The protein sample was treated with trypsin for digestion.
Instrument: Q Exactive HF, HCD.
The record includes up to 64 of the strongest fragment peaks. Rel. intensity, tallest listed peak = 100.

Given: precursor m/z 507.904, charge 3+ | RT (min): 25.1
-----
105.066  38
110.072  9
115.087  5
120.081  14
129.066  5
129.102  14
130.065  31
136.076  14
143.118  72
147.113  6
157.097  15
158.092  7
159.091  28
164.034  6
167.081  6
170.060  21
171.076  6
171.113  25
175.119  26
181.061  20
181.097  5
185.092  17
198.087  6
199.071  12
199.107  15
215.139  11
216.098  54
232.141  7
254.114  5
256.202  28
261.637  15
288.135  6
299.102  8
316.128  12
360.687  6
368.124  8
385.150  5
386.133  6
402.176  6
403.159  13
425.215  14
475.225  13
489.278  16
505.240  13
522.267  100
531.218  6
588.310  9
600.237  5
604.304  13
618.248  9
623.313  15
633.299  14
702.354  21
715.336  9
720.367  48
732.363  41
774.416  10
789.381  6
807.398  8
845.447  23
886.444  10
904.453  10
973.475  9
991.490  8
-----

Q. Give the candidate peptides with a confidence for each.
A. SQWESPSPTPSYR
Confidence in the match: very strong

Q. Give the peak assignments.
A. {"y_4+": 522.267, "b_2+": 216.098, "y_6+": 720.367, "imm. W": 159.091, "y_1+": 175.119, "internal PT-CO": 171.113, "y_6-H2O+": 702.354, "internal SP": 185.092, "y_4++": 261.637, "y_5+": 623.313, "internal SP-CO": 157.097, "internal PT": 199.107, "y_3+": 425.215, "imm. Y": 136.076, "internal WES": 403.159, "y_4-NH3+": 505.240, "internal WE": 316.128, "b_2-NH3+": 199.071, "y_8-H2O+": 886.444, "y_8+": 904.453, "y_9-H2O+": 973.475, "b_5+": 618.248, "y_7+": 807.398, "y_9+": 991.490, "y_1-NH3+": 158.092, "y_7-H2O+": 789.381, "internal SP-H2O": 167.081, "b_4+": 531.218, "y_6++": 360.687, "internal WE-CO": 288.135, "b_2-H2O+": 198.087, "b_3+": 402.176, "b_3-NH3+": 385.150, "internal PT-H2O": 181.097, "b_5-H2O+": 600.237}

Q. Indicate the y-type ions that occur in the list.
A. y1, y3, y4, y5, y6, y7, y8 and y9.

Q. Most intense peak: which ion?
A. m/z: 522.267 | Ion: y_4+ | Description: the last 4 residues (PSYR), charge 1+

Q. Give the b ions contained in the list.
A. b2, b3, b4 and b5.

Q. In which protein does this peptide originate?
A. Pre-mRNA-splicing factor ATP-dependent RNA helicase PRP16 (DHX38, Q92620), residues 228 to 240.